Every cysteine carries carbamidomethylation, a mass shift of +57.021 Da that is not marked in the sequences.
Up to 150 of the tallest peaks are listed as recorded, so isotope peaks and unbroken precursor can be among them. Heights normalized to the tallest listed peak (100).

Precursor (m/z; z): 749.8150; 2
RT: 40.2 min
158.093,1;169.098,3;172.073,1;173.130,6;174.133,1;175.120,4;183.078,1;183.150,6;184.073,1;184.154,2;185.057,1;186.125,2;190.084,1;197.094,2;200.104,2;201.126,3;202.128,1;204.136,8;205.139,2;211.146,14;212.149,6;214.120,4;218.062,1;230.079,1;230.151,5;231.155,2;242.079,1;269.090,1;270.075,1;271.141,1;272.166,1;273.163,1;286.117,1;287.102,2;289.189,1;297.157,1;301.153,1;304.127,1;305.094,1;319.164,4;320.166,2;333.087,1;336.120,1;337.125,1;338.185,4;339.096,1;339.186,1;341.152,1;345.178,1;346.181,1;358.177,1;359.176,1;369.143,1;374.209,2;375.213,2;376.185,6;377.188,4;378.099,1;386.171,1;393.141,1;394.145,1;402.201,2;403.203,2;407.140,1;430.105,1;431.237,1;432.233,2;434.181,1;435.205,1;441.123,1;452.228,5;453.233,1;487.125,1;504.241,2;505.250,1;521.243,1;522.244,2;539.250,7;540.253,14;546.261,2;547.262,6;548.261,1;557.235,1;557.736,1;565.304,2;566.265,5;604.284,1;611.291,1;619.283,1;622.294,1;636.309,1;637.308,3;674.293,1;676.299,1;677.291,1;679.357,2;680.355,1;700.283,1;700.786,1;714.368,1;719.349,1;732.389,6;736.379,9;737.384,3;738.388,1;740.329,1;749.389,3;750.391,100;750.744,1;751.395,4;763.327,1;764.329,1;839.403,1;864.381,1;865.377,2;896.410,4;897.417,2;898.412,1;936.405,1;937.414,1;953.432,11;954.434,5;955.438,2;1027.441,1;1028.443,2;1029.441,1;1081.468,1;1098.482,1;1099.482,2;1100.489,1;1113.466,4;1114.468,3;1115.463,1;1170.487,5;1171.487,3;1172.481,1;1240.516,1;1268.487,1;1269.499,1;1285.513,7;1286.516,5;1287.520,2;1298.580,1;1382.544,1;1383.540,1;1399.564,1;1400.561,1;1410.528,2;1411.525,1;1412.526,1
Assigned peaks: 175.120 (y1 +R); 338.185 (y2 +Y); 452.228 (y3 +N); 679.357 (y5 +NL); 736.379 (y6 +G); 896.410 (y7 +C); 953.432 (y8 +G); 1113.466 (y9 +C); 557.235 (y9++); 1170.487 (y10 +G); 1285.513 (y11 +N(deam)); 1399.564 (y12 +N); 700.283 (y12++); 214.120 (b2 +VN); 386.171 (b4 +N(deam)G); 158.093 (y1-NH3); 435.205 (y3-NH3); 719.349 (y6-NH3); 936.405 (y8-NH3); 1268.487 (y11-NH3); 197.094 (b2-NH3); 369.143 (b4-NH3); 186.125 (a2); 301.153 (a3); 358.177 (a4); 287.102 (internal NN(deam)G); 333.087 (internal N(deam)GC); 339.186 (y2 13C); 453.233 (y3 13C); 557.736 (y9++ 13C); 680.355 (y5 13C); 700.786 (y12++ 13C); 737.384 (y6 13C); 738.388 (y6 13C2); 897.417 (y7 13C); 898.412 (y7 13C2); 937.414 (y8-NH3 13C); 954.434 (y8 13C); 955.438 (y8 13C2); 1114.468 (y9 13C); 1115.463 (y9 13C2); 1171.487 (y10 13C); 1172.481 (y10 13C2); 1269.499 (y11-NH3 13C); 1286.516 (y11 13C); 1287.520 (y11 13C2); 1400.561 (y12 13C)
Match: VNN(deam)GCGCGNLNYR (prob. 99%)
Formula: C58H91N21O22S2; Theoretical neutral mass: 1497.6089 Da; Bond coverage: 11 of 12; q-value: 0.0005; Order not fixed by the main ion series: N9-L10

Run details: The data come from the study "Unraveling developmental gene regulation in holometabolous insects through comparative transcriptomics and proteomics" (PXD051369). Organism: Bombyx mori. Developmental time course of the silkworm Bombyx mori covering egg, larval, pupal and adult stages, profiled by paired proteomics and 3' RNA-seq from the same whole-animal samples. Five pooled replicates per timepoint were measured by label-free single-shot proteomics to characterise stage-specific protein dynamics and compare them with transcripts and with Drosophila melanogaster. Sample conditions: material: whole animal; time: egg, freshly laid (white); stage: egg. The peptides result from digestion with trypsin. Note that the data were acquired on Orbitrap Exploris 480 with HCD fragmentation.